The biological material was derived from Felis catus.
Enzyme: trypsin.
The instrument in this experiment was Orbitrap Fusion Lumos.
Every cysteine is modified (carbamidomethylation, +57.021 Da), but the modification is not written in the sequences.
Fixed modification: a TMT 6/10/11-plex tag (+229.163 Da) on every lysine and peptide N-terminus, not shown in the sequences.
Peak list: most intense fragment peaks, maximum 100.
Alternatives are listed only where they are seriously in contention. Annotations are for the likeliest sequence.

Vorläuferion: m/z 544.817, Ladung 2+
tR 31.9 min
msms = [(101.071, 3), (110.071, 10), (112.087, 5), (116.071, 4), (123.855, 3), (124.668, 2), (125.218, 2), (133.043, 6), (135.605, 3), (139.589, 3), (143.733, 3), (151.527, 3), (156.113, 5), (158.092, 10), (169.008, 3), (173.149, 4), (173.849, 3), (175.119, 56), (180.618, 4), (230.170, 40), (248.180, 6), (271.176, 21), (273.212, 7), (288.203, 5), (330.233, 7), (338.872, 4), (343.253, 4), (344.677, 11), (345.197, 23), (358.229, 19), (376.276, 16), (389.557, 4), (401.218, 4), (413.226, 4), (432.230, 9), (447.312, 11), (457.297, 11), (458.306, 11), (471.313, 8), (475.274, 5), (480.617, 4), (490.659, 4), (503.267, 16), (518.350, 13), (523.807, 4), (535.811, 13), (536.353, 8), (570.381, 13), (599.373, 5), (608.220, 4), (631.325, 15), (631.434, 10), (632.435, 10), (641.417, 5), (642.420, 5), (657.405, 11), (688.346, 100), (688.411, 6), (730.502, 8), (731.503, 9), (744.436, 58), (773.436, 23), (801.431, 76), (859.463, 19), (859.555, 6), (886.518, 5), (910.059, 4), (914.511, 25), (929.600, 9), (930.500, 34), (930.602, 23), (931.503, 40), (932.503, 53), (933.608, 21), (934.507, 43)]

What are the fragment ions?
m/z 101.07: immonium Q
m/z 112.09: immonium R-17
m/z 158.09: y1-17
m/z 175.12: y1
m/z 230.17: tag ion
m/z 271.18: y2-17
m/z 288.20: y2
m/z 345.20: b1
m/z 432.23: b2
m/z 458.31: y4
m/z 475.27: a3
m/z 503.27: b3
m/z 535.81: precursor-18^2
m/z 631.33: b4
m/z 657.41: y6
m/z 688.35: b5
m/z 744.44: y7
m/z 773.44: a6
m/z 801.43: b6
m/z 886.52: a7
m/z 914.51: b7

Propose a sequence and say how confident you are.
* DSAQGLLR	near certain, 99%